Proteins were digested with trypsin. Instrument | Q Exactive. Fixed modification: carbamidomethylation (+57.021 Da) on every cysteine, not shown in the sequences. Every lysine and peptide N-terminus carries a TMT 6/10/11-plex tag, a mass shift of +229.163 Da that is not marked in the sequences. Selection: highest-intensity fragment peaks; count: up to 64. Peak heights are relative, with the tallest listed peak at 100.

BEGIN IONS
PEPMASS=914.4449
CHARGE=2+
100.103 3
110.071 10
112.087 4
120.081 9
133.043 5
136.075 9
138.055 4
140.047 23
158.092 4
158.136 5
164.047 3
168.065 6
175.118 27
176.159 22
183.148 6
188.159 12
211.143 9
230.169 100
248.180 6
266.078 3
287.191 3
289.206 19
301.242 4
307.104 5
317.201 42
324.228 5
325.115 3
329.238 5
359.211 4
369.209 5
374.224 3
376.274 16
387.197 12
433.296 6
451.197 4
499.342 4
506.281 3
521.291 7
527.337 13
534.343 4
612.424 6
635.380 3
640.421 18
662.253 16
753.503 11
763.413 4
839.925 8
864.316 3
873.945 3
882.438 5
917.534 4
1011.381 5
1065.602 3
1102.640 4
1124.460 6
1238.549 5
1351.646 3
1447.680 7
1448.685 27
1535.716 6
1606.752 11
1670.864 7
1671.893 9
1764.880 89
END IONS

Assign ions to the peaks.
112.087 imm. R-NH3, 120.081 imm. F, 133.043 imm. C(cam), 158.092 y1-NH3, 175.118 y1, 230.169 whole tag, 289.206 a1, 317.201 b1, 324.228 internal PLI, 387.197 y3-CH4SO, 451.197 y3, 499.342 a3, 527.337 b3, 612.424 a4, 640.421 b4, 662.253 y5-CH4SO, 753.503 b5, 864.316 y7-CH4SO, 882.438 precursor-CH4SO++, 1011.381 y8-CH4SO, 1102.640 b8, 1124.460 y9-CH4SO, 1447.680 y12-CH4SO

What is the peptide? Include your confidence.
SPLIIFSDCDM[+15.9949]ER
Conf.: 0.99